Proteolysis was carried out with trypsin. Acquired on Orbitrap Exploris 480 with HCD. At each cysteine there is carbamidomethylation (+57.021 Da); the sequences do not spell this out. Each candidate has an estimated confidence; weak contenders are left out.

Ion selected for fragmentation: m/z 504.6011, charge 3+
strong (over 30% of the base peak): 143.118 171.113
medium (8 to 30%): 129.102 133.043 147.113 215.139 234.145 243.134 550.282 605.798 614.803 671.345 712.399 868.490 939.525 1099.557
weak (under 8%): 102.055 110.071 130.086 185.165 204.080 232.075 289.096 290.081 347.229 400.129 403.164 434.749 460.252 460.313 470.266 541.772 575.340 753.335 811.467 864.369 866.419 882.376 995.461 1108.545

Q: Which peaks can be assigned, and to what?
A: 147.113 y(1) +K | 234.145 y(2) +S | 347.229 y(3) +L | 460.313 y(4) +I | 575.340 y(5) +D | 712.399 y(6) +H | 811.467 y(7) +V | 868.490 y(8) +G | 434.749 y(8)^2+ | 939.525 y(9) +A | 470.266 y(9)^2+ | 1099.557 y(10) +C | 550.282 y(10)^2+ | 614.803 y(11)^2+ +E | 671.345 y(12)^2+ +L | 171.113 b(2) +AV | 129.102 y(1)-H2O | 130.086 y(1)-NH3 | 541.772 y(10)-NH3^2+ | 605.798 y(11)-H2O^2+ | 143.118 a(2) | 204.080 internal CA-CO | 215.139 internal LE-CO | 232.075 internal CA | 243.134 internal LE | 289.096 internal CAG | 290.081 internal EC | 403.164 internal LEC | 102.055 imm E | 110.071 imm H | 133.043 imm C(cam)

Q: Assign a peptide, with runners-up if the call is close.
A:
1. AVLECAGVHDILSK | near certain, 99%

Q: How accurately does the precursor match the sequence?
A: The theoretical m/z is 504.6011, which gives an error of +0.1 ppm.

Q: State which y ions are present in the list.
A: y1, y2, y3, y4, y5, y6, y7, y8, y9, y10, y11 and y12.

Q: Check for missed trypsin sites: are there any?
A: No missed sites.